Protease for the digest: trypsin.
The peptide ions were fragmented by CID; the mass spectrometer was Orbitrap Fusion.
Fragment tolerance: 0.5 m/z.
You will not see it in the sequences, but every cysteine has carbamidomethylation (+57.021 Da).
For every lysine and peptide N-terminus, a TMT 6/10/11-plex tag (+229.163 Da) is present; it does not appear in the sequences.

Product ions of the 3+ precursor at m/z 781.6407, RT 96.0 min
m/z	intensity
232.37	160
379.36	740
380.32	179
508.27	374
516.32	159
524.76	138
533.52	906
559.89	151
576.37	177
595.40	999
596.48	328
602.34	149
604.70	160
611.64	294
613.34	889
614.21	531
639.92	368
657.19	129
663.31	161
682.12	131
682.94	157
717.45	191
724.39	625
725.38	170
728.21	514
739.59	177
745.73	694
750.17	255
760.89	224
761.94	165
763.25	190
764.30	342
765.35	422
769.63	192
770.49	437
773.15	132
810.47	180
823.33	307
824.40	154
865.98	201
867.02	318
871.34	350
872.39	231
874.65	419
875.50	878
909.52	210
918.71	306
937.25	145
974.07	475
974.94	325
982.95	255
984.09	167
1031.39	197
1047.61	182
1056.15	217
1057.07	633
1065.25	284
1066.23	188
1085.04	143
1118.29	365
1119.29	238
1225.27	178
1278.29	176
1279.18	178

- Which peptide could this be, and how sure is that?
  GECSCNQCSCFESEFGR
Estimated confidence: confident, 99%
Not ruled out: n/a

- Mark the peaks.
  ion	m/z
y2+	232.37
y3+	379.36
y3+ M+1	380.32
y4+	508.27
y8++	516.32
y9++	559.89
b3+	576.37
y5+	595.40
y5+ M+1	596.48
b8++	613.34
y10++	639.92
b9++	657.19
b4+	663.31
y6+	724.39
y6+ M+1	725.38
y12++	760.89
b11++	810.47
b5+	823.33
b5+ M+1	824.40
b12-H2O++	865.98
y7+	871.34
y7+ M+1	872.39
b12++	874.65
b13-H2O++ or a6+	909.52
b13++	918.71
b6+	937.25
b14-H2O++	974.07
b14++	982.95
y8+	1031.39
b15-H2O++ or b7-H2O+	1047.61
b7+	1065.25
b7+ M+1	1066.23
b16++	1085.04
y9+	1118.29
y9+ M+1	1119.29

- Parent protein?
  Integrin beta-5 (Itgb5, O70309), residues 526 to 542.

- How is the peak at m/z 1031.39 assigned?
  The peak at m/z 1031.39 is assigned to y8+, which represents the last 8 residues (CFESEFGR), charge 1+.